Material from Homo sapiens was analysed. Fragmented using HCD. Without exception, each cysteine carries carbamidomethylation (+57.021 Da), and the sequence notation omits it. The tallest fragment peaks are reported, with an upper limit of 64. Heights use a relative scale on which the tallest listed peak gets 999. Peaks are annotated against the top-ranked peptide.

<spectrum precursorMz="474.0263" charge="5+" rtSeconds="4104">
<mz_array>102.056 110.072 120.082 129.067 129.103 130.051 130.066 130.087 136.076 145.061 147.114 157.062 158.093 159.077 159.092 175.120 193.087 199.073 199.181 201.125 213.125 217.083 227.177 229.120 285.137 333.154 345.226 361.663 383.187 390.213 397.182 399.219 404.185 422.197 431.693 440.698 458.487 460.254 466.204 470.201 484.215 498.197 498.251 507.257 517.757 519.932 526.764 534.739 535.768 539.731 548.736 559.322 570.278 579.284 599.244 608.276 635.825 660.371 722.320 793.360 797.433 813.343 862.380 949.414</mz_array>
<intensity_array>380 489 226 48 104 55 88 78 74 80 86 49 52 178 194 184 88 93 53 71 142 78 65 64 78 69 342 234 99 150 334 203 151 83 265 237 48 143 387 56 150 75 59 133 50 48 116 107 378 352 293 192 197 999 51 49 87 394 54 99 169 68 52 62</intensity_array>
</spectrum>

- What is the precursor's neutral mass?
  Taking the proton mass 1.00728 off the m/z and then multiplying by 5 gives 2365.095 Da.

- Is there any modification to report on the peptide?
  No, there is none to report.

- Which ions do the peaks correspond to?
  - y1+ +R, 175.12
- y3+ +GI, 345.23
- y4+ +D, 460.25
- y5+ +V, 559.32
- y6+ +T, 660.37
- y7+ +H, 797.43
- y7++, 399.22
- y9++ +SE, 507.26
- y10++ +G, 535.77
- y11++ +S, 579.28
- y12++ +I, 635.83
- b2+ +HF, 285.14
- b3+ +H, 422.20
- b4+ +W, 608.28
- b5++ +G, 333.15
- b6+ +G, 722.32
- b6++, 361.66
- b7+ +A, 793.36
- b7++, 397.18
- b8++ +S, 440.70
- b9++ +S, 484.22
- b10++ +E, 548.74
- y1-NH3+, 158.09
- y7-H2O++, 390.21
- y9-H2O++, 498.25
- y10-H2O++, 526.76
- y11-H2O++, 570.28
- b3-H2O+, 404.19
- b8-H2O+, 862.38
- b8-H2O++, 431.69
- b9-H2O+, 949.41
- b10-H2O++, 539.73
- int GA, 129.07
- int SG, 145.06
- int AS, 159.08
- int SE-H2O, 199.07
- int IS, 201.13
- int SE, 217.08
- imm E, 102.06
- imm H, 110.07
- imm F, 120.08
- imm W, 159.09

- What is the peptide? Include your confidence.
  HFHWGGASSEISGSEHTVDGIR
Confidence: 99%

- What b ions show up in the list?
  b2, b3, b4, b5, b6, b7, b8, b9 and b10.

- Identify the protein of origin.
  Carbonic anhydrase 6 (CA6, P23280), residues 111 to 132.